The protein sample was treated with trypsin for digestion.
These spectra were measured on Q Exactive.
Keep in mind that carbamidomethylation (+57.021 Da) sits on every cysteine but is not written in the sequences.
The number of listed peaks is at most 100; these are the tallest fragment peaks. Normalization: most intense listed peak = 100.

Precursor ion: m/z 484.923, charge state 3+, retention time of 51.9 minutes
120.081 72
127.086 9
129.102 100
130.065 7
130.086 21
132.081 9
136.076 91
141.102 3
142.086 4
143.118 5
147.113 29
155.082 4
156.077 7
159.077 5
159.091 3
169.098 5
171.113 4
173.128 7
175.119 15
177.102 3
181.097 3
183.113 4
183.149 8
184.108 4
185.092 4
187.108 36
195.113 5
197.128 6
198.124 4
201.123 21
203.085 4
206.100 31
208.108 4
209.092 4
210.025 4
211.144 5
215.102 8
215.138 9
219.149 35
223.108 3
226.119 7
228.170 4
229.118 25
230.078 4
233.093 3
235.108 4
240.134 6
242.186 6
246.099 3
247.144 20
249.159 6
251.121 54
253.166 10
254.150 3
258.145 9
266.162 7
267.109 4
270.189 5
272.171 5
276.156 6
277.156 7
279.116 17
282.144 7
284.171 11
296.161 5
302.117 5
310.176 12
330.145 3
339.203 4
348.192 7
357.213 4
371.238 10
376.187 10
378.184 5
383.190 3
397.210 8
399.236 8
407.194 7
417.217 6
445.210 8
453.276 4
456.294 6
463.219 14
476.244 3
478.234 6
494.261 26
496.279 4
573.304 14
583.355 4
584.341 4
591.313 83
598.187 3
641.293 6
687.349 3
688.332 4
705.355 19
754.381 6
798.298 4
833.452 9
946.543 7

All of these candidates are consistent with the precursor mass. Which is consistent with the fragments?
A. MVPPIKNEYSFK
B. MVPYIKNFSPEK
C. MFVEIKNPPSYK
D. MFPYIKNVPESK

C, that is, MFVEIKNPPSYK.

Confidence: 0.99
Labelled peaks:
147.113,y1
310.176,y2
397.210,y3
494.261,y4
591.313,y5
296.161,y5++
705.355,y6
833.452,y7
946.543,y8
279.116,b2
378.184,b3
129.102,y1-H2O
130.086,y1-NH3
573.304,y5-H2O
687.349,y6-H2O
688.332,y6-NH3
251.121,a2
185.092,internal PS
195.113,internal PP
201.123,internal VE-CO
219.149,internal FV-CO
229.118,internal VE
242.186,internal IK
247.144,internal FV
282.144,internal PPS
376.187,internal FVE
445.210,internal PPSY
120.081,immonium F
136.076,immonium Y